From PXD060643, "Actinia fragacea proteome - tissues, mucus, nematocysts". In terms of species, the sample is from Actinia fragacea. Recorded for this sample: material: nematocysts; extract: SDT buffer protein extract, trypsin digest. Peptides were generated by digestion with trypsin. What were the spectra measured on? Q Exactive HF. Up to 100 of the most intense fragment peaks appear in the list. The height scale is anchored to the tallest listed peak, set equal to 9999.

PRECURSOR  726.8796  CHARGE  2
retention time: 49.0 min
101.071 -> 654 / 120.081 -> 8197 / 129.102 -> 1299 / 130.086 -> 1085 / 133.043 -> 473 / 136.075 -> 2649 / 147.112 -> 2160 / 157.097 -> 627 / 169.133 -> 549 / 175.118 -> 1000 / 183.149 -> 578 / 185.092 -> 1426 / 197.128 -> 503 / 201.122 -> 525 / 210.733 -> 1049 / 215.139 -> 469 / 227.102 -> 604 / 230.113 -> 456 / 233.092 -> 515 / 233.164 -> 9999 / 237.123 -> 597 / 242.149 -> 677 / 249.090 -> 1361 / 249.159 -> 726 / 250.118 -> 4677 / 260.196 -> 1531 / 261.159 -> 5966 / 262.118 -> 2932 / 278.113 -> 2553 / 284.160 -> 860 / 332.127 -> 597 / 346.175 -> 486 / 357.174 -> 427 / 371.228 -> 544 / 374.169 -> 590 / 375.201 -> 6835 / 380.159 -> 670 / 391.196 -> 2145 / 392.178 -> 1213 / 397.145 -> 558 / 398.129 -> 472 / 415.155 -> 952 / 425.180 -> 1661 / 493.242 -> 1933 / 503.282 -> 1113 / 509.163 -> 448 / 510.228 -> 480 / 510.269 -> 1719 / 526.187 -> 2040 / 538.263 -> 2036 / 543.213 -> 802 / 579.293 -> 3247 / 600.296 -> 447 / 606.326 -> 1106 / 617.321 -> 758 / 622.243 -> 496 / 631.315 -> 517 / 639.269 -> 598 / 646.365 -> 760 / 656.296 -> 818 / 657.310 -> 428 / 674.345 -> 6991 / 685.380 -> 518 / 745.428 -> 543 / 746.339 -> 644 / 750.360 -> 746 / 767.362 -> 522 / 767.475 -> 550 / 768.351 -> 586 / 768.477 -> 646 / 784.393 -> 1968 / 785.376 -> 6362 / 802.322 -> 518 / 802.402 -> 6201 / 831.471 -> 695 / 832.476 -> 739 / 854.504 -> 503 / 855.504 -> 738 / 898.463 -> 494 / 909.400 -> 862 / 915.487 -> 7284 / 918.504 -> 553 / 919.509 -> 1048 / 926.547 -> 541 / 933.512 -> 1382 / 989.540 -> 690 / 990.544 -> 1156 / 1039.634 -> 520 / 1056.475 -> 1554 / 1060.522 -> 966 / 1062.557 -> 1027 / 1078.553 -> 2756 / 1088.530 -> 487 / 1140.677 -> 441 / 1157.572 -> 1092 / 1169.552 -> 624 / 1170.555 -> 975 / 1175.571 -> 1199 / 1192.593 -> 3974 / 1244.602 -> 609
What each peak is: 101.071 = Imm-Q; 120.081 = Imm-F; 129.102 = y1-H2O; 130.086 = y1-NH3; 136.075 = Imm-Y; 147.112 = y1; 233.164 = a2; 242.149 = internal IQ; 250.118 = internal NY-CO; 260.196 = y2; 261.159 = b2; 262.118 = internal FN; 278.113 = internal NY; 357.174 = internal NEI; 371.228 = y3-H2O; 375.201 = b3; 391.196 = internal NYI; 415.155 = internal GNNE; 425.180 = internal FNY; 503.282 = y4; 510.269 = a4; 538.263 = b4; 600.296 = y5-NH3; 617.321 = y5; 674.345 = y6; 784.393 = y7-H2O; 785.376 = y7-NH3; 802.402 = y7; 898.463 = y8-NH3; 915.487 = y8; 1078.553 = y9; 1192.593 = y10
Putative peptide: LFNYIQGNNEIK [firm]
Theoretical neutral mass: 1451.7409 Da
Precursor error: +2.6 ppm
Share of listed intensity explained: 65%
Backbone bonds with an ion: 9 of 11
Order not shown by the fragments: L1-F2, N9-E10